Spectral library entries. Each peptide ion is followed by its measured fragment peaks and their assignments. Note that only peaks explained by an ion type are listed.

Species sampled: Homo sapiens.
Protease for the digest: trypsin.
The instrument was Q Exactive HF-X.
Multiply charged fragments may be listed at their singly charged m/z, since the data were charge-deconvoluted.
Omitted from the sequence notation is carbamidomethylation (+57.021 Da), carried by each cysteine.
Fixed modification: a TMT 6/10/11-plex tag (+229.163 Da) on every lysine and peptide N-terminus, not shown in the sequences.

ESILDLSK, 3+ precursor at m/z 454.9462
173.13 2 internal-SI-CO
183.11 2 internal-SI-H2O
201.12 17 internal-SI
229.12 9 internal-LD
230.17 23 intact tag
232.16 1 y2++
331.22 5 a1
359.21 17 b1
376.28 42 y1
418.25 9 a2
428.24 8 b2-H2O
445.30 3 y2-H2O
446.25 63 b2
463.31 100 y2
531.34 29 a3
541.32 8 b3-H2O
558.38 2 y3-H2O
559.33 62 b3
576.39 16 y3
644.42 2 a4
672.41 16 b4
691.42 15 y4
787.44 52 b5
P(correct): 99%

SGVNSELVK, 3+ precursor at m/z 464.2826
102.06 15 imm(E)
199.07 5 internal-SE-H2O
217.08 5 internal-SE
230.17 63 intact tag
317.20 5 b1
374.22 25 b2
376.28 100 y1
445.30 14 a3
473.29 39 b3
475.35 62 y2
559.34 5 a4
587.34 33 b4
588.43 22 y3
646.37 8 a5
656.36 20 b5-H2O
674.37 17 b5
775.42 11 a6
803.41 23 b6
P(correct): 99%

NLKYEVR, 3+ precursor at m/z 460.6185
102.06 7 imm(E)
112.09 5 imm(R-NH3)
136.08 19 imm(Y)
158.09 9 y1-NH3
175.12 39 y1
230.17 100 intact tag
257.16 5 y2-NH3
274.19 42 y2
344.21 13 b1
429.30 3 a2
814.56 24 b3
923.55 4 y5
949.63 9 a4
977.62 17 b4
1078.67 24 a5
1106.66 34 b5
1379.84 54 precursor
P(correct): 99%

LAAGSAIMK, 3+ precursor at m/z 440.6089
104.05 11 imm(M)
157.13 5 internal-AI-CO
185.13 1 internal-AI
230.17 42 intact tag
315.26 11 a1
343.26 27 b1
359.25 2 y1-NH3
376.28 75 y1
386.30 3 a2
414.29 31 b2
485.33 21 b3
507.32 100 y2
542.35 34 b4
601.39 22 a5
611.37 43 b5-H2O
620.40 14 y3
629.38 64 b5
672.43 15 a6
682.41 10 b6-H2O
691.44 1 y4
700.42 34 b6
813.50 2 b7
P(correct): 99%

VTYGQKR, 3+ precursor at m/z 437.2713
101.07 5 imm(Q)
112.09 5 imm(R-NH3)
136.08 37 imm(Y)
158.09 7 y1-NH3
175.12 32 y1
230.17 73 intact tag
301.24 10 a1
329.24 17 b1
402.29 2 a2
412.28 4 b2-H2O
430.29 29 b2
482.78 2 y6-NH3++
515.35 7 y2-NH3
565.36 4 a3
593.35 7 b3
650.37 8 b4
660.43 2 y3
700.43 6 y4-NH3
778.43 4 b5
880.52 6 y5
981.57 19 y6
1309.80 100 precursor
P(correct): 99%